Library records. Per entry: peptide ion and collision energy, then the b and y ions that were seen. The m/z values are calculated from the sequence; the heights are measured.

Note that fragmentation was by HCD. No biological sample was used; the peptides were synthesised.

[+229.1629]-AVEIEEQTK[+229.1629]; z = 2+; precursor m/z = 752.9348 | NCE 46
301.207	100	b1
376.276	25	y1
400.276	52	b2
432.237	1	y5^2
477.323	18	y2
529.318	94	b3
605.382	7	y3
642.402	21	b4
734.425	8	y4
771.445	22	b5
863.467	5	y5
900.488	8	b6
976.551	2	y6
1028.546	2	b7
1105.594	1	y7

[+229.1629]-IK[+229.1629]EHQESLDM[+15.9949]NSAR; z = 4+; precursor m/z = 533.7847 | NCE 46
175.119	27	y1
246.156	8	y2
322.876	11	b4^3
333.188	12	y3
343.254	7	b1
350.760	13	b2^2
365.562	14	b5^3
408.576	5	b6^3
415.281	100	b3^2
437.587	2	b7^3
447.231	15	y4
483.810	75	b4^2
547.840	14	b5^2
594.266	5	y5
612.361	10	b6^2
655.877	4	b7^2
700.512	2	b2
709.293	5	y6
769.933	2	b9^2
829.555	5	b3
966.614	2	b4

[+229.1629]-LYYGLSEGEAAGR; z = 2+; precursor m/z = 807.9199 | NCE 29
175.119	22	y1
232.140	4	y2
303.178	7	y3
343.254	100	b1
374.215	51	y4
506.318	65	b2
560.279	49	y6
669.381	33	b3
689.321	7	y7
726.402	19	b4
776.353	21	y8
839.486	33	b5
889.437	9	y9
926.518	13	b6
946.459	39	y10
1055.561	20	b7
1109.522	39	y11
1112.583	5	b8
1241.625	19	b9
1272.585	45	y12
1312.662	6	b10
1383.699	3	b11
1440.721	5	b12

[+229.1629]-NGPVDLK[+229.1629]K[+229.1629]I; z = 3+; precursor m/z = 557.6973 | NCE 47
132.102	4	y1
344.213	67	b1
401.235	55	b2
423.812	18	y3^2
480.355	43	y4^2
489.360	44	y2
498.287	9	b3
537.868	10	y5^2
591.866	5	b7^2
597.356	16	b4
635.929	15	y7^2
664.439	18	y8^2
712.383	100	b5
825.467	14	b6
846.618	8	y3
1173.797	6	y6

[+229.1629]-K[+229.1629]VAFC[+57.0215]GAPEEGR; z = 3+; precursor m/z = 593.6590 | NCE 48
175.119	58	y1
232.140	100	y2
294.143	5	y5^2
294.218	81	b1^2
343.752	50	b2^2
361.183	50	y3
379.270	76	b3^2
452.805	34	b4^2
490.226	11	y4
532.820	43	b5^2
561.331	59	b6^2
587.278	39	y5
587.428	29	b1
596.849	11	b7^2
658.315	8	y6
686.497	10	b2
715.337	22	y7
757.534	13	b3
875.368	11	y8
904.602	4	b4
1022.436	7	y9
1093.473	10	y10
1121.654	4	b6
1192.542	5	y11

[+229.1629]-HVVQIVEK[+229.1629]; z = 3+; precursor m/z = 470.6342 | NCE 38
184.118	5	b1^2
233.652	12	b2^2
283.187	17	b3^2
302.697	1	y3^2
347.216	54	b4^2
367.229	100	b1
376.276	59	y1
403.758	2	b5^2
466.298	84	b2
505.318	83	y2
565.366	61	b3
604.387	48	y3
693.424	32	b4
717.471	13	y4
806.509	3	b5
845.529	2	y5

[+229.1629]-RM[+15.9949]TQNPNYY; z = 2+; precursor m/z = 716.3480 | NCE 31
182.081	6	y1
345.145	20	y2
386.271	7	b1
438.732	24	b5^2
487.258	15	b6^2
544.279	100	b7^2
556.240	31	y4
625.811	43	b8^2
670.283	4	y5
762.413	7	b4
876.456	30	b5
1087.552	14	b7

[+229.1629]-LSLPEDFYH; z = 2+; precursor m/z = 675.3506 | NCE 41
156.077	100	y1
319.140	14	y2
343.254	33	b1
430.286	62	b2
543.370	70	b3
769.466	7	b5
884.493	86	b6
1031.561	12	b7

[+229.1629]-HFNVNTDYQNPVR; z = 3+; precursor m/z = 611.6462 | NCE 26
175.119	20	y1
186.124	4	y3^2
274.187	2	y2
307.174	2	y5^2
314.674	100	b3^2
364.208	40	b4^2
367.229	13	b1
371.240	31	y3
388.706	5	y6^2
421.230	50	b5^2
471.753	15	b6^2
485.283	30	y4
496.743	3	y8^2
514.298	12	b2
529.267	45	b7^2
553.765	3	y9^2
610.799	7	b8^2
613.342	41	y5
628.340	42	b3
674.828	5	b9^2
727.409	30	b4
731.849	5	b10^2
776.405	48	y6
829.910	4	b12^2
841.452	16	b5
891.432	44	y7
942.500	4	b6
992.480	38	y8
1057.526	7	b7
1106.522	31	y9
1205.591	3	y10

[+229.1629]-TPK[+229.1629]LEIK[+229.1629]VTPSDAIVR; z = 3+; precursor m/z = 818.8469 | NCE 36
175.119	84	y1
274.187	6	y2
331.218	51	b1
387.271	3	y3
449.810	4	b4^2
458.309	100	y4
514.331	16	b5^2
570.873	3	b6^2
657.901	7	y10^2
714.443	16	y11^2
749.502	25	b7^2
757.420	25	y7
778.964	1	y12^2
785.529	9	b3
799.036	14	b8^2
849.560	13	b9^2
858.468	16	y8
957.536	12	y9
999.116	33	b12^2
1027.655	7	b5
1034.635	13	b13^2
1062.661	38	y15^2
1091.177	9	b14^2
1140.711	10	b15^2
1314.794	3	y10

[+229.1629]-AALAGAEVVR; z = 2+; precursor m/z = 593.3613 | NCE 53
175.119	100	y1
274.187	14	y2
301.207	80	b1
372.244	90	b2
373.256	32	y3
485.328	72	b3
502.298	4	y4
556.366	41	b4
573.336	2	y5
613.387	88	b5
630.357	5	y6
684.424	33	b6
701.394	5	y7
813.467	12	b7
814.478	6	y8
885.515	3	y9

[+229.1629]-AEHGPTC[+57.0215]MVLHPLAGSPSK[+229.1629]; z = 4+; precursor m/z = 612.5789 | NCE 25
280.684	40	y3^2
284.158	5	b3^2
312.669	6	b4^2
324.200	5	y4^2
376.276	30	y1
411.719	7	b6^2
430.250	5	b2
463.308	16	y2
488.243	36	b11^3
491.734	7	b7^2
493.298	74	y8^2
520.594	10	b12^3
557.255	11	b8^2
558.288	53	b13^3
560.361	100	y3
561.827	4	y9^2
567.309	30	b3
581.967	56	b14^3
600.974	25	b15^3
606.789	22	b9^2
627.669	12	y16^3
629.985	46	b16^3
647.393	19	y4
663.331	44	b10^2
667.903	6	y11^2
704.414	52	y5
731.860	63	b11^2
775.451	56	y6
813.439	18	y13^2
888.535	6	y7
900.958	9	b15^2
944.474	11	b16^2
985.588	6	y8
1325.654	7	b10